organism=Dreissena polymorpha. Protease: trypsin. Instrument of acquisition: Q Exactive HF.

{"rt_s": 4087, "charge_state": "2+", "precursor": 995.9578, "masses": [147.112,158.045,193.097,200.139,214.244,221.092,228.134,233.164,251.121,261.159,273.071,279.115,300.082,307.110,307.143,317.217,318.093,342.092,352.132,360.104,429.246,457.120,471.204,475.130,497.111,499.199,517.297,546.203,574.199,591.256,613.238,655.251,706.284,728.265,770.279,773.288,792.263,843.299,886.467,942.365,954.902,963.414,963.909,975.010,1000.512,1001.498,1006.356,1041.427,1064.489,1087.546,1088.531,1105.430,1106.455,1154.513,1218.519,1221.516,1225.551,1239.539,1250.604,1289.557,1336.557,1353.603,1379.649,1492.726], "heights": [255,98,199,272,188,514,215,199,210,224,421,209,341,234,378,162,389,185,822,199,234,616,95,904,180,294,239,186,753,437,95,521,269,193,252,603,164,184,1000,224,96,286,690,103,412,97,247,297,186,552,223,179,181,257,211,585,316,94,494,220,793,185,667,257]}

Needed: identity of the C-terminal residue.
That is lysine (K).

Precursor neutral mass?
With 1.00728 as the proton mass, (m/z − 1.00728) × 2 = 1989.901 Da.

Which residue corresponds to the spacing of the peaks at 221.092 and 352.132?
The gap is 131.040, which matches methionine (M), residue mass 131.040.

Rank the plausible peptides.
GYMFIEYSNPNSAAEAVK
Assignment confidence: 90%

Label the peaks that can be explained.
  147.112 y1
  317.217 y3
  517.297 y5
  886.467 y9
  1000.512 y10
  1087.546 y11
  1250.604 y12
  1379.649 y13
  1492.726 y14
  221.092 b2
  352.132 b3
  499.199 b4
  193.097 a2
  471.204 a4

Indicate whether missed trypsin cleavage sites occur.
The peptide contains none.

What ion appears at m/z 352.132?
Ion: b3. m/z: 352.132. Corresponds to the first 3 residues (GYM), charge 1+.

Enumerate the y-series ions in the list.
y1, y3, y5, y9, y10, y11, y12, y13 and y14.

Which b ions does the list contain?
b2, b3 and b4.